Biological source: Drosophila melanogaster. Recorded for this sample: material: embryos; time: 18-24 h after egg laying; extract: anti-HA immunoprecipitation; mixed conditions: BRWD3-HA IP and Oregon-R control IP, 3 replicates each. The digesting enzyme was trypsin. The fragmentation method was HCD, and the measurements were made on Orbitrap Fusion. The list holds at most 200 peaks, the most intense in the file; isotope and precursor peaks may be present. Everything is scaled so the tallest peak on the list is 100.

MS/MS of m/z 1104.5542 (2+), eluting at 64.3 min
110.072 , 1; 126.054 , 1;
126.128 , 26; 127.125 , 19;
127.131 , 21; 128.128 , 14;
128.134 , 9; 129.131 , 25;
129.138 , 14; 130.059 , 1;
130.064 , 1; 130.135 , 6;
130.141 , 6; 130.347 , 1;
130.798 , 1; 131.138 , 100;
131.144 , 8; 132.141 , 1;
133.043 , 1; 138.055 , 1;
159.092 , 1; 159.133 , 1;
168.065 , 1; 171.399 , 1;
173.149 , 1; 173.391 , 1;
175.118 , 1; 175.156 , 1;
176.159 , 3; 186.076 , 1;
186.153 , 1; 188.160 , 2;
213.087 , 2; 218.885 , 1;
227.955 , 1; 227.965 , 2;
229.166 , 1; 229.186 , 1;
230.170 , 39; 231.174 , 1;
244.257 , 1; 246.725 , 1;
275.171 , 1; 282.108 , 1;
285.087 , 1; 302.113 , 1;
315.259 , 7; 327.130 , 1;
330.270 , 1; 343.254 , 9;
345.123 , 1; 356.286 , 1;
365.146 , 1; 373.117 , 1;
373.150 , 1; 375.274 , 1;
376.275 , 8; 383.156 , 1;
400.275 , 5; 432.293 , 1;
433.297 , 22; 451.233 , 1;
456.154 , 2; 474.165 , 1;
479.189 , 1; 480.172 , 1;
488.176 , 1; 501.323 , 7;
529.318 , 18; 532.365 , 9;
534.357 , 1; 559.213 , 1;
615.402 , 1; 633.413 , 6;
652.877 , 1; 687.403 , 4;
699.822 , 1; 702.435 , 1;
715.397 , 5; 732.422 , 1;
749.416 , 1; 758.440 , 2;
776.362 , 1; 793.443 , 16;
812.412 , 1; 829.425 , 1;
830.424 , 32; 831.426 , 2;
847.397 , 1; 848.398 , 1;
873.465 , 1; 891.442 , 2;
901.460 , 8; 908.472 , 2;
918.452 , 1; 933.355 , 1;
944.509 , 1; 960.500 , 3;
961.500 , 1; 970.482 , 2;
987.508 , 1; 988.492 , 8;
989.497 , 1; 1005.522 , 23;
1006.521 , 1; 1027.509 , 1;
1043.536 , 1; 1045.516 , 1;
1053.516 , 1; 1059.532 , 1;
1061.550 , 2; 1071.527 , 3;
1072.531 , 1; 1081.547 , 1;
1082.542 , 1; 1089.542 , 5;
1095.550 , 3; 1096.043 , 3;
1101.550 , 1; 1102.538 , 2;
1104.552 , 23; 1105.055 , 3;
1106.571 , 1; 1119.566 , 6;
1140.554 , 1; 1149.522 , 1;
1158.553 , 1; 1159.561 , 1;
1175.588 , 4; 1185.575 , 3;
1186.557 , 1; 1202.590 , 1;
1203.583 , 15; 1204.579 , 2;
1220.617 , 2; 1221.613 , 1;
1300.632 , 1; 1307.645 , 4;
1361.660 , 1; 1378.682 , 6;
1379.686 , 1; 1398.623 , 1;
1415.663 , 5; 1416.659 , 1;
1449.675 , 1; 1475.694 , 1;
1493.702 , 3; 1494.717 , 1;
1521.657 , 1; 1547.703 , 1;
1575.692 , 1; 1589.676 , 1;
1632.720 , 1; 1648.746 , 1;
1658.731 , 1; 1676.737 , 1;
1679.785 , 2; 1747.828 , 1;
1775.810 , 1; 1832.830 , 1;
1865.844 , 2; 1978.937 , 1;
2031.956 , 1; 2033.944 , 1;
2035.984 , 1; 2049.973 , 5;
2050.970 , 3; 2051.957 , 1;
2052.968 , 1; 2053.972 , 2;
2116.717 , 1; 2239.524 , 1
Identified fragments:
  376.275 y1 +K(+229.16)
  433.297 y2 +G
  532.365 y3 +V
  633.413 y4 +T
  793.443 y5 +C(+57.02)
  908.472 y6 +D
  1005.522 y7 +P
  1119.566 y8 +N
  1220.617 y9 +T
  1307.645 y10 +S
  1378.682 y11 +A
  1493.702 y12 +D
  1679.785 y13 +W
  1865.844 y15 +GE
  343.254 b1 +(+229.16)-L
  400.275 b2 +G
  529.318 b3 +E
  715.397 b4 +W
  830.424 b5 +D
  901.460 b6 +A
  988.492 b7 +S
  1089.542 b8 +T
  1203.583 b9 +N
  1300.632 b10 +P
  1415.663 b11 +D
  1575.692 b12 +C(+57.02)
  1676.737 b13 +T
  1775.810 b14 +V
  1832.830 b15 +G
  615.402 y4-H2O
  891.442 y6-NH3
  987.508 y7-H2O
  1101.550 y8-H2O
  1102.538 y8-NH3
  1361.660 y11-NH3
  1475.694 y12-H2O
  812.412 b5-H2O
  970.482 b7-H2O
  1071.527 b8-H2O
  1185.575 b9-H2O
  1186.557 b9-NH3
  1658.731 b13-H2O
  315.259 a1
  501.323 a3
  687.403 a4
  873.465 a6
  960.500 a7
  1061.550 a8
  1175.588 a9
  1547.703 a12
  1648.746 a13
  1095.550 precursor-H2O++
  1104.552 precursor++
  213.087 internal PD
  302.113 internal WD
  327.130 internal NPD
  373.117 internal PDC(+57.02)
  373.150 internal GEW
  474.165 internal PDC(+57.02)T
  488.176 internal GEWD
  133.043 imm. C(cam)
  159.092 imm. W
  230.170 tag ion
  126.128 tag reporter
  127.125 tag reporter
  127.131 tag reporter
  128.128 tag reporter
  128.134 tag reporter
  129.131 tag reporter
  129.138 tag reporter
  130.135 tag reporter
  130.141 tag reporter
  131.138 tag reporter
  131.144 tag reporter
  132.141 tag reporter M+1
  231.174 tag ion M+1
  831.426 b5 M+1
  961.500 a7 M+1
  989.497 b7 M+1
  1006.521 y7 M+1
  1072.531 b8-H2O M+1
  1096.043 precursor-H2O++ M+1
  1105.055 precursor++ M+1
  1204.579 b9 M+1
  1221.613 y9 M+1
  1379.686 y11 M+1
  1416.659 b11 M+1
  1494.717 y12 M+1
Plausible peptides:
- (+229.16)-LGEWDASTNPDC(+57.02)TVGK(+229.16) (confident)
Mods: a TMT 6/10/11-plex tag on the N-terminus, carbamidomethylation on C12 and a TMT 6/10/11-plex tag on K16 | Elemental formula: C89[13C]8H152N22[15N]2O32S | Precursor error: +0.2 ppm | Intensity explained: 90% | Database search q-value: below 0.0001 | Protein's organism: Drosophila melanogaster | Precursor neutral mass: 2207.094 Da | Order not fixed by the main ion series: none